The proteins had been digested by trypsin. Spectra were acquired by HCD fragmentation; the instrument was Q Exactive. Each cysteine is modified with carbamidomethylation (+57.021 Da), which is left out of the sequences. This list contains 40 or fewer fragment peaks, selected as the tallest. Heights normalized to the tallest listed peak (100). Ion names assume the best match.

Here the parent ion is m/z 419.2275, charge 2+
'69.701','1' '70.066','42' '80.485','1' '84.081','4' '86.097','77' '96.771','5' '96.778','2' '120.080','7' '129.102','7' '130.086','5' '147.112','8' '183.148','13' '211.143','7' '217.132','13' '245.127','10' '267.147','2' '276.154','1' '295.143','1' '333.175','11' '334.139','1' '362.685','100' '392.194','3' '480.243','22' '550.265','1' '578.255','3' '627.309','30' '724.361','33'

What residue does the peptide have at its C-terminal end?
Lysine (K).

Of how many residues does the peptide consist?
Peptide length = 7 residues.

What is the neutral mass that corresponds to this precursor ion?
The calculation (m/z − 1.00728) × 2 returns 836.440 Da.

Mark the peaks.
147.11 [y1 +K] | 276.15 [y2 +E] | 333.18 [y3 +G] | 480.24 [y4 +F] | 627.31 [y5 +F] | 724.36 [y6 +P] | 362.69 [y6++] | 211.14 [b2 +LP] | 129.10 [y1-H2O] | 130.09 [y1-NH3] | 183.15 [a2] | 217.13 [internal PF-CO] | 245.13 [internal PF] | 267.15 [internal FF-CO] | 295.14 [internal FF] | 334.14 [internal FGE] | 392.19 [internal PFF] | 578.26 [internal PFFGE] | 70.07 [immonium P] | 84.08 [immonium K-NH3] | 86.10 [immonium L/I] | 120.08 [immonium F]

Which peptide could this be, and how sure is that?
LPFFGEK 0.99